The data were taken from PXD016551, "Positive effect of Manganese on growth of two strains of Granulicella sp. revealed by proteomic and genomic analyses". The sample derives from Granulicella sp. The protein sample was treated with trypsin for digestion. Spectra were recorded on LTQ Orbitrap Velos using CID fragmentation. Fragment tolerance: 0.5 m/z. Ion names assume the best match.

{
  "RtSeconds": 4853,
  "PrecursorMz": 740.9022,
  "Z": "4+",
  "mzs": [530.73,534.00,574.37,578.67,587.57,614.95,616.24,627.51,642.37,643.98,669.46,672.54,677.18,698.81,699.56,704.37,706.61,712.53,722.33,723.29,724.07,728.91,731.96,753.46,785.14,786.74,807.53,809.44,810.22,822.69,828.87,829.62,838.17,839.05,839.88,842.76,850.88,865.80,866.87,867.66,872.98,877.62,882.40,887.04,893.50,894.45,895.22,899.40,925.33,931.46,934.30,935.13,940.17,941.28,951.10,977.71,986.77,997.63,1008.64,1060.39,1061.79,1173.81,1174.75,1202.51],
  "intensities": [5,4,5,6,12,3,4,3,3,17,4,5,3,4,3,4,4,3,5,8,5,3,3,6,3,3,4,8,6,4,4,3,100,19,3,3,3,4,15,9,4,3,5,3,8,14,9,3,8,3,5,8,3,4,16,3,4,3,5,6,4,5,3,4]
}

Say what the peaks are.
838.17 [y15^2]; 643.98 [b11^2]; 951.10 [y17^2 or b17^2]; 866.87 [b23-H2O^3]; 894.45 [y16^2]; 587.57 [b10^2]; 809.44 [y14^2]; 931.46 [y8]

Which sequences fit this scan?
#1 YKDLQDIIAILGIDELSEEDKITVAR: 99%